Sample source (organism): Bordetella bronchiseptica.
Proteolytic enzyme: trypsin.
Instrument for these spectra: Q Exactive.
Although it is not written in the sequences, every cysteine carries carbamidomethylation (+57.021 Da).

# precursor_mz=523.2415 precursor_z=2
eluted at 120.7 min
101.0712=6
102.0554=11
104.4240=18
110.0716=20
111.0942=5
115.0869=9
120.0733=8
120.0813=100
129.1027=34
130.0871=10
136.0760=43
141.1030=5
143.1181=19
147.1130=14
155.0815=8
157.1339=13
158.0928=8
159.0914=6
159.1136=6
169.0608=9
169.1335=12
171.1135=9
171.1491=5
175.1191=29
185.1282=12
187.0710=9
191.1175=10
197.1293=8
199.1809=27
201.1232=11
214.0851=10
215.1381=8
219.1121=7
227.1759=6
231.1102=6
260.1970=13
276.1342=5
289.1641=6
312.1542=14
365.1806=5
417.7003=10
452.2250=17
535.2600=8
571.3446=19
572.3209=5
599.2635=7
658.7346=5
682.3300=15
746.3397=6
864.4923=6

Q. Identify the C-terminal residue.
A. R = arginine.

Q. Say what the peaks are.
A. 102.0554 (a1) | 120.0813 (imm. F) | 136.0760 (imm. Y) | 158.0928 (y1-NH3) | 169.0608 (b2-H2O) | 175.1191 (y1) | 187.0710 (b2) | 289.1641 (y3) | 452.2250 (y4) | 535.2600 (y5-CH4SO) | 599.2635 (y5) | 682.3300 (y6-CH4SO) | 746.3397 (y6)

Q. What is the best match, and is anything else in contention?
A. EGIFM[+15.9949]YGGR
P(correct): 99%
Next best: none found

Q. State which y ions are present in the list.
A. y1, y3, y4, y5 and y6.

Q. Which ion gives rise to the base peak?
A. The peak at m/z 120.0813 is imm. F: the immonium ion of phenylalanine.